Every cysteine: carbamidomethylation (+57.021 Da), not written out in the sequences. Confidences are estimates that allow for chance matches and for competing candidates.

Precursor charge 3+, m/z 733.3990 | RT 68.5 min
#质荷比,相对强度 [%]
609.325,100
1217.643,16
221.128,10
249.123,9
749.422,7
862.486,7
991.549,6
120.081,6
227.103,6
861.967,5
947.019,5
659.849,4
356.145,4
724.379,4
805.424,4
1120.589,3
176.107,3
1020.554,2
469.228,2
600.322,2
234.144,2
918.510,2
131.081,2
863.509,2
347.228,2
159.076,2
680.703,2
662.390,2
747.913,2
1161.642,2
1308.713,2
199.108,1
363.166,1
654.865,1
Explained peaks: 1161.64 y11; 1308.71 y12 +F; 654.87 y12(2+); 747.91 y14(2+) +SV; 805.42 y15(2+) +D; 861.97 y16(2+) +L; 918.51 y17(2+) +L; 947.02 y18(2+) +G; 1020.55 y19(2+) +F; 680.70 y19(3+); 159.08 b2 +SA; 363.17 b4 +FG; 131.08 a2; 120.08 imm(F)
Putative IDs:
#1 SAFGLLDSVFGSTTEVAQLKK 90%
Modified residues: none
Mass error: +5.5 ppm
Matched intensity: 16%
Cleavages seen: 8 of 20
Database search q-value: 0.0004
From protein: Large ribosomal subunit protein uL4B (rpl401, Q9P784)
Residues: 255-275
Taxon: Schizosaccharomyces pombe
Neutral mass: 2197.175 Da
Order not fixed by the main ion series: S1-A2, S8-V9, G11-K21
Probable co-eluting peptide: FTPEEISAMILSK (2+), giving 234.14 y2; 249.12 b2; 347.23 y3; 662.39 y6; 749.42 y7; 991.55 y9; 1120.59 y10; 1217.64 y11

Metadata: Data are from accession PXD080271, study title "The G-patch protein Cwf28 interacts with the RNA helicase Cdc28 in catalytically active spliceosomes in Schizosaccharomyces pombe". Sample origin: Schizosaccharomyces pombe. Sample conditions: strain: h- cwf28-TAP::KanMX4; genotype: Cwf28 C-terminally TAP-tagged; material: tandem affinity purification eluate from cells; treatment: bait: Cwf28-TAP; medium: YE + 5S, 32 °C; extract: tandem affinity purification, tryptic digest. The protease used was trypsin. The measurements used LTQ Orbitrap Elite as the mass spectrometer and HCD for fragmentation.